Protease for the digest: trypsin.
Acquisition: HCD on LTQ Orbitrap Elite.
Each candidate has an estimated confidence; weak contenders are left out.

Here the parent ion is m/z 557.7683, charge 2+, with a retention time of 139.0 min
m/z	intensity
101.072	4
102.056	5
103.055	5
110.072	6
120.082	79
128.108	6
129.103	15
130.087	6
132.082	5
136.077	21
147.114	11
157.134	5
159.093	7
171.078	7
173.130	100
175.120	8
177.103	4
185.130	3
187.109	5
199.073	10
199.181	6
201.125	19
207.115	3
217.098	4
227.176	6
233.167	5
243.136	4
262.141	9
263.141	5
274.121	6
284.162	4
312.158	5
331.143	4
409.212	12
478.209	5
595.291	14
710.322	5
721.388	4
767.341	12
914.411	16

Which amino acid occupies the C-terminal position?
Lysine, K.

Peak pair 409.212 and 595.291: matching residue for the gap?
The gap equals 186.079 and corresponds to tryptophan (W), which has a residue mass of 186.079.

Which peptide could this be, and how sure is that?
SIFGN(deam)WFDK (high)

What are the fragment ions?
- 120.08: immonium F
- 129.10: y1-H2O
- 130.09: y1-NH3
- 147.11: y1
- 159.09: immonium W
- 173.13: a2
- 201.13: b2
- 262.14: y2
- 409.21: y3
- 595.29: y4
- 710.32: y5
- 767.34: y6
- 914.41: y7

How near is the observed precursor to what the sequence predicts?
A theoretical m/z of 557.7638 puts the error at +8.0 ppm.